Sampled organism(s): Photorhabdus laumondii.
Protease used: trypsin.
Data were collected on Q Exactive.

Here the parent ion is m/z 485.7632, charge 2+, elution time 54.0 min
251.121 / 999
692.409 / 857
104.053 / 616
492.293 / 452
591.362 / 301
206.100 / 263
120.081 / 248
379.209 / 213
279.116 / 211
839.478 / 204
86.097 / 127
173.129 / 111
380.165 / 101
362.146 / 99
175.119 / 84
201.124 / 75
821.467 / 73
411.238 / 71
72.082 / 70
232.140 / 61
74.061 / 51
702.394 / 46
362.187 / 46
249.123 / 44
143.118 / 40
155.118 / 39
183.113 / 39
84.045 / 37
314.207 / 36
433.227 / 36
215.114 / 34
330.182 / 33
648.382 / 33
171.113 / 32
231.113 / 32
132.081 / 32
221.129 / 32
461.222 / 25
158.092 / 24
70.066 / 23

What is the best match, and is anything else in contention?
MFTVIFGR
Reliability: 0.99

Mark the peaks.
72.082 -> V immonium | 74.061 -> T immonium | 86.097 -> L/I immonium | 104.053 -> M immonium | 120.081 -> F immonium | 158.092 -> y1-NH3 | 173.129 -> int TV-CO | 175.119 -> y1 | 183.113 -> int TV-H2O | 201.124 -> int TV | 215.114 -> y2-NH3 | 221.129 -> int FT-CO | 231.113 -> int FT-H2O | 232.140 -> y2 | 249.123 -> int FT | 251.121 -> a2 | 279.116 -> b2 | 314.207 -> int TVI | 379.209 -> y3 | 380.165 -> b3 | 411.238 -> y7-H2O²⁺ | 461.222 -> b4-H2O | 492.293 -> y4 | 591.362 -> y5 | 692.409 -> y6 | 821.467 -> y7-H2O | 839.478 -> y7

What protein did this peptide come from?
GrxA family glutaredoxin (GPY51_00495, A0A6L9JES7), residues 1 to 8.